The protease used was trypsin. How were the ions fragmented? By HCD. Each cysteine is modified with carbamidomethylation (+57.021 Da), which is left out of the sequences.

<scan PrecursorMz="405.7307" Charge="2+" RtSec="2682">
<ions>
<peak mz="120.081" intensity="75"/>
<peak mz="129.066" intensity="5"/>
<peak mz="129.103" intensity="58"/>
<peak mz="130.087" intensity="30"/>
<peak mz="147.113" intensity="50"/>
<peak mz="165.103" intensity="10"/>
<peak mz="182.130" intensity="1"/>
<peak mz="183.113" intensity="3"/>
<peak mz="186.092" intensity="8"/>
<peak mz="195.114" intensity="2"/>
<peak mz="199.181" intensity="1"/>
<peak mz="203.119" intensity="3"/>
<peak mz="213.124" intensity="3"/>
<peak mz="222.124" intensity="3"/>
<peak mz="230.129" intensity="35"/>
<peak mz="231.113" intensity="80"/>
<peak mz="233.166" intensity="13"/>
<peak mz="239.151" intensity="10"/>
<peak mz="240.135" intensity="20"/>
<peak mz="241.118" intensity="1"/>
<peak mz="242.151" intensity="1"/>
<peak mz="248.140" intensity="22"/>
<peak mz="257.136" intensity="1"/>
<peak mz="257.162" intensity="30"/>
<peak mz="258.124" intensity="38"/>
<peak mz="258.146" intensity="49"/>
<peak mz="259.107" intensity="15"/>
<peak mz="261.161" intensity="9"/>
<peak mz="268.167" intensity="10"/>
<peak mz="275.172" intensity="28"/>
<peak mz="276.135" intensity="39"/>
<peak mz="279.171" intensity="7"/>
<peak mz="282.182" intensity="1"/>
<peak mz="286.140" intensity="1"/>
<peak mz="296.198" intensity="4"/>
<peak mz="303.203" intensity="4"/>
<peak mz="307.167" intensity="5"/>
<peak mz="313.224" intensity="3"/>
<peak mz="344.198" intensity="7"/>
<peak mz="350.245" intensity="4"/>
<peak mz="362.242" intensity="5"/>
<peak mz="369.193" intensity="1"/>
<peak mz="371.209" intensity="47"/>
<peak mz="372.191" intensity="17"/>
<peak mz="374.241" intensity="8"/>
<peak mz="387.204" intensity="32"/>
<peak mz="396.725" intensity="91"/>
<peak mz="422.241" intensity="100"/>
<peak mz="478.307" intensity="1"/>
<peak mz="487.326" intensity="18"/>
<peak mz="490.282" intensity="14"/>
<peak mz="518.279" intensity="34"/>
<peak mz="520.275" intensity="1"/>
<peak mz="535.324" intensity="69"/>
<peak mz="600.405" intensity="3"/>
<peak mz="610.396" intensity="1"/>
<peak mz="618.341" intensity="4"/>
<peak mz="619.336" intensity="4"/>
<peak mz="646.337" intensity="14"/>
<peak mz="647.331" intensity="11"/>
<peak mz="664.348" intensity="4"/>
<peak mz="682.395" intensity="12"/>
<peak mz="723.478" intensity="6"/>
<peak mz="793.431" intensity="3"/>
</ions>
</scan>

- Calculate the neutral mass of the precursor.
  In daltons, 809.447, from (m/z − 1.00728) × 2.

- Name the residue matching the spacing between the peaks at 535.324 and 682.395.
  A gap of 147.071 fits phenylalanine (F), residue mass 147.068.

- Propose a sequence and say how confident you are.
  1. QFLFQK, 0.90
2. QFIFQK, 0.10
Leucine and isoleucine cannot be told apart here.

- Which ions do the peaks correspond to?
  F immonium at 120.081; y1-18 at 129.103; y1-17 at 130.087; y1 at 147.113; int FL-28 at 233.166; a2 at 248.140; y2-18 at 257.162; b2-18 at 258.124; y2-17 at 258.146; b2-17 at 259.107; int FL at 261.161; y4(2+) at 268.167; y2 at 275.172; b2 at 276.135; b3-18 at 371.209; b3-17 at 372.191; precursor-18(2+) at 396.725; y3 at 422.241; b4-18 at 518.279; y4 at 535.324; b5-18 at 646.337; b5 at 664.348; y5 at 682.395

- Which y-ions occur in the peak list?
  y1, y2, y3, y4 and y5.

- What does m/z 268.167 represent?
  m/z 268.167 is y4(2+): the last 4 residues (LFQK), charge 2+.

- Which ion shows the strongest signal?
  Peak at m/z 422.241, assigned y3: the last 3 residues (FQK), charge 1+.